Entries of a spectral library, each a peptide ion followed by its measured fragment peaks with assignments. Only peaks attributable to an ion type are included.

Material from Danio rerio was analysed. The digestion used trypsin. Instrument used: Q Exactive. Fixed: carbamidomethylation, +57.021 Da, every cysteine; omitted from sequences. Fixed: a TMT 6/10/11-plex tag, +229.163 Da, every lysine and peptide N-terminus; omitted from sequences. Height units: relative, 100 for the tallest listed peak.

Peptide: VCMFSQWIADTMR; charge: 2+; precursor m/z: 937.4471
101.0717(4)[imm(Q)]  104.0537(6)[imm(M)]  120.0812(7)[imm(F)]  159.0922(24)[imm(W)]  175.1194(36)[y1]
216.0984(7)[int. SQ]  230.1706(100)[tag ion]  301.2446(23)[a1]  329.2393(25)[b1]  407.2074(64)[y3]
439.1466(9)[int. CMF]  489.2694(31)[b2]  592.3152(17)[a3]  620.3092(24)[b3]  767.3789(19)[b4]
854.4150(6)[b5]  982.4680(31)[b6]  1107.5315(6)[y9]  1168.5458(18)[b7]  1254.5795(7)[y10]
1385.6465(6)[y11]  1545.6575(16)[y12]
Conf.: very high, 99%